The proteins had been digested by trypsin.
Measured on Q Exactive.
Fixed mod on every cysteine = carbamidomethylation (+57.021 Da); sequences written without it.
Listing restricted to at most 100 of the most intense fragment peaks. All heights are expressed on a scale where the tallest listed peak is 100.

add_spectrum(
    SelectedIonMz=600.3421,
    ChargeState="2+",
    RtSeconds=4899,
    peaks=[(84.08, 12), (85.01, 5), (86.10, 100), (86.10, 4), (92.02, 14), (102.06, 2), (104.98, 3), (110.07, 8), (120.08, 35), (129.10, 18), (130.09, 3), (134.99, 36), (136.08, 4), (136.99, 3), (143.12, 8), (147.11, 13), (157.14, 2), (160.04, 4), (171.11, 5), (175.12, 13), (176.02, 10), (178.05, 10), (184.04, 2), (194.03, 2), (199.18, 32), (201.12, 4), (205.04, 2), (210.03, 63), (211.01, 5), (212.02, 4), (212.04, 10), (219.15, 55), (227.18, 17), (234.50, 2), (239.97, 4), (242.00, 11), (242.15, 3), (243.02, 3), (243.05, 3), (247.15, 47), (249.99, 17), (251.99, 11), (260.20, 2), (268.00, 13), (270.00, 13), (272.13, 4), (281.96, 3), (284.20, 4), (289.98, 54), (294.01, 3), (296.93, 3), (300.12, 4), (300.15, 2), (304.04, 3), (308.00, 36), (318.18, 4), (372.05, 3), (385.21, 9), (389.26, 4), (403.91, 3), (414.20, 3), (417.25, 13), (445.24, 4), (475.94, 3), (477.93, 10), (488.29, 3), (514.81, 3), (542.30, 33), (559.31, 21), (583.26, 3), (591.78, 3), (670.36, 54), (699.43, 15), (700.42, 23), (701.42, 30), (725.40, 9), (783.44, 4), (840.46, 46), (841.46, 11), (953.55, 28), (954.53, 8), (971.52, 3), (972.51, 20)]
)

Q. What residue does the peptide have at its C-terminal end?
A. That is lysine (K).

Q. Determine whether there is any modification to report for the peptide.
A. None.

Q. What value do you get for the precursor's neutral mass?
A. The m/z less the proton mass (1.00728), all multiplied by 2, is 1198.670 Da.

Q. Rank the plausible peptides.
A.
1. FVIGIAGPPGSGK (0.99)

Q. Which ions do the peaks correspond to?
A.
m/z 84.08: imm. K-NH3
m/z 86.10: imm. L/I
m/z 120.08: imm. F
m/z 129.10: y1-H2O
m/z 130.09: y1-NH3
m/z 147.11: y1
m/z 219.15: a2
m/z 242.15: int GIA
m/z 247.15: b2
m/z 284.20: int IGI
m/z 389.26: a4
m/z 417.25: b4
m/z 445.24: y5
m/z 542.30: y6
m/z 670.36: y8
m/z 783.44: y9
m/z 840.46: y10
m/z 953.55: y11